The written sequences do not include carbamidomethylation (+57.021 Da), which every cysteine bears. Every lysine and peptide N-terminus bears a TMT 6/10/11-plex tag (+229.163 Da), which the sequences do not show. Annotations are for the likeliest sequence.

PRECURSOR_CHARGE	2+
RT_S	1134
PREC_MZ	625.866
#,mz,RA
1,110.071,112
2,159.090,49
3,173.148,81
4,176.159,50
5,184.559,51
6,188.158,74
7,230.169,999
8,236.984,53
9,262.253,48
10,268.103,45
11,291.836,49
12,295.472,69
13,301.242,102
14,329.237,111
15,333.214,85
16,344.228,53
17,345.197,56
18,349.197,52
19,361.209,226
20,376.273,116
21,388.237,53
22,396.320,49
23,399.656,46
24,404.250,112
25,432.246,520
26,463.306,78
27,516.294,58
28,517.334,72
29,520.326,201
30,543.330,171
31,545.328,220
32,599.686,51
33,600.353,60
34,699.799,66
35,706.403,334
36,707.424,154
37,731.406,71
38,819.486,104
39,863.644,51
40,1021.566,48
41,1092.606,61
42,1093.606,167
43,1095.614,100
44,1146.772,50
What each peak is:
imm(W): 159.090
tag ion: 230.169
a1: 333.214
y4-NH3++: 345.197
b1: 361.209
y1: 376.273
a2: 404.250
b2: 432.246
y2: 463.306
a3: 517.334
y3: 520.326
b3: 545.328
y4: 706.403
b4: 731.406
y5: 819.486
Possible identities: {"MAIWGSK": 0.99}
Bonds covered: 6 of 6; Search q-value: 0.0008; Order taken from the database: none

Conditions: Digestion was done with trypsin. Fragmentation was carried out by HCD.